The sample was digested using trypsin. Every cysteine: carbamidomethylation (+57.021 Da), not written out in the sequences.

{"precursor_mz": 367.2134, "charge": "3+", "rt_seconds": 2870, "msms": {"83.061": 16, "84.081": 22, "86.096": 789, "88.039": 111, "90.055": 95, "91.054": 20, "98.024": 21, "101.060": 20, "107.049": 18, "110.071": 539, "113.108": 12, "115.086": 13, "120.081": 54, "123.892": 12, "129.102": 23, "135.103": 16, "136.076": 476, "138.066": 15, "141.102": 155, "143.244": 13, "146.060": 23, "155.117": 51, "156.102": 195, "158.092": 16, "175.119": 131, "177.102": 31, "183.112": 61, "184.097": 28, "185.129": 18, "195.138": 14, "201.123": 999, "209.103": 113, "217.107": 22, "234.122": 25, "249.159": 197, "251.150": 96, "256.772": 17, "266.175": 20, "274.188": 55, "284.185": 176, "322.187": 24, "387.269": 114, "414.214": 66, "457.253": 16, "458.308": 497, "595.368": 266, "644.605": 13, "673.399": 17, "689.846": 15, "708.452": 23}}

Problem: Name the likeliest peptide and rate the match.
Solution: {"DIYLHALVR": 0.99}

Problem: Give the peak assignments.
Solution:
immonium L/I	86.096
a1	88.039
immonium H	110.071
immonium Y	136.076
y1-17	158.092
y1	175.119
internal AL	185.129
a2	201.123
internal HA	209.103
internal LH	251.150
y2	274.188
internal LHA	322.187
y3	387.269
internal YLH	414.214
y4	458.308
y5	595.368
y6	708.452